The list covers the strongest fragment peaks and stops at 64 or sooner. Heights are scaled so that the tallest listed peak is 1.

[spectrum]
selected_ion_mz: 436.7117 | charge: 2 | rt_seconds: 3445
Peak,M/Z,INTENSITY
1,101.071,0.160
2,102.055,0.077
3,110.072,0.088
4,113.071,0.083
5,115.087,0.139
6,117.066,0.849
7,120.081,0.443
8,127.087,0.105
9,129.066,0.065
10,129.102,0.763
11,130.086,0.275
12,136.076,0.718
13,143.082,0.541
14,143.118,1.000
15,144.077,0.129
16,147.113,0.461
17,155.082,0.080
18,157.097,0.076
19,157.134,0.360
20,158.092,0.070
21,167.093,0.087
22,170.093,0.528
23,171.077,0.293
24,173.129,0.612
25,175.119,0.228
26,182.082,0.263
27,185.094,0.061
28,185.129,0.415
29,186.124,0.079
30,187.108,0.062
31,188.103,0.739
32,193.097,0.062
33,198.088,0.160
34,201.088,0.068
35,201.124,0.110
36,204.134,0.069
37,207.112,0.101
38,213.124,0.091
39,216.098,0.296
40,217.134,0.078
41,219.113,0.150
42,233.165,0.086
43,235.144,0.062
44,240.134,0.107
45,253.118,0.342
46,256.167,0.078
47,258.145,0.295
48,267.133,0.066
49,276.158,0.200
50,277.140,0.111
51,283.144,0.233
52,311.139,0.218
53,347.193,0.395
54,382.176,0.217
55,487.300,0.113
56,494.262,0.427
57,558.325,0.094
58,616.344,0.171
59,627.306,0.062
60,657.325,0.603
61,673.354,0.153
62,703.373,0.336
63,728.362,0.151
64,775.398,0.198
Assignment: (+57.02)-SAYFAEK, good
Calculated monoisotopic mass: 871.4076 Da
Intensity explained: 45%
Bond coverage: 6 of 6
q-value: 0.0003
Source protein: Annexin A4 (ANXA4, P09525)
Location: 247-253
Observed mass: 871.409 Da
Annotation: y1 = 147.113 | y2 = 276.158 | y3 = 347.193 | y4 = 494.262 | y5 = 657.325 | y6 = 728.362 | b2 = 216.098 | y1-H2O = 129.102 | y1-NH3 = 130.086 | y2-H2O = 258.145 | b2-H2O = 198.088 | a1 = 117.066 | a2 = 188.103 | int AYF = 382.176 | imm(E) = 102.055 | imm(F) = 120.081 | imm(Y) = 136.076

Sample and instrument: Sample species: Homo sapiens. Proteins were proteolysed with trypsin. For these measurements the instrument was Q Exactive and fragmentation was done by HCD.